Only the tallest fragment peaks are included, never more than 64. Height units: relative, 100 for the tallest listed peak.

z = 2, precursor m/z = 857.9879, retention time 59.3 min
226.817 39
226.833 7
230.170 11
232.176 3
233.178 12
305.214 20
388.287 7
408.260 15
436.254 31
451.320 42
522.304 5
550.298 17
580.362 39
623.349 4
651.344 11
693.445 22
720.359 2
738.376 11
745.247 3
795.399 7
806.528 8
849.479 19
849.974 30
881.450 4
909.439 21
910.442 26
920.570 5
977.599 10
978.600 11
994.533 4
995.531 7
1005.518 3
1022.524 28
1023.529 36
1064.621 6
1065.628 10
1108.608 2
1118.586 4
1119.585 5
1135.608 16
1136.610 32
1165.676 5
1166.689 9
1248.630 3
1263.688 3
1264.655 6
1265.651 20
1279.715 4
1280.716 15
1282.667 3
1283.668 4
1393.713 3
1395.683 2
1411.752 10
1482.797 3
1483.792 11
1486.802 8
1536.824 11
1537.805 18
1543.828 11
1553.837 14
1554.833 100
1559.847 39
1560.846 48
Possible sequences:
- [TMTpro]-MNTSGNLIEK[TMTpro] | 0.99
Error: +1.9 ppm; Cleavages seen: 9 of 9; Taxon: Bdellovibrio bacteriovorus; Precursor neutral mass: 1713.961 Da; Order not fixed by the main ion series: none
Marked peaks: 451.320 -> y1 | 580.362 -> y2 | 436.254 -> b1 | 849.974 -> p-NH3(2+) isotope | 1022.524 -> b7 | 693.445 -> y3 | 909.439 -> b6 | 305.214 -> cleaved tag | 849.479 -> p-NH3(2+) | 550.298 -> b2 | 1135.608 -> b8 | 408.260 -> a1 | 978.600 -> y6 isotope | 738.376 -> b4 | 651.344 -> b3 | 977.599 -> y6 | 806.528 -> y4 | 795.399 -> b5 | 1064.621 -> y7 | 1264.655 -> b9 | 522.304 -> a2 | 920.570 -> y5 | 1165.676 -> y8 | 1119.585 -> b8-NH3 isotope | 1118.586 -> b8-NH3 | 994.533 -> a7 | 623.349 -> a3 | 1279.715 -> y9 | 881.450 -> a6 | 720.359 -> b4-H2O

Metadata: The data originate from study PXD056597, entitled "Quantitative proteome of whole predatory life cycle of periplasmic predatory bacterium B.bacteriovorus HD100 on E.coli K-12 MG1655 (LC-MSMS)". Material from Bdellovibrio bacteriovorus HD100 was analysed. Conditions of this sample: strain: HD100 and K-12 MG1655; material: cell pellet; genotype: wild type; medium: Ca/HEPES buffer. The peptides come from proteins digested with trypsin. Instrument of acquisition: Orbitrap Fusion Lumos.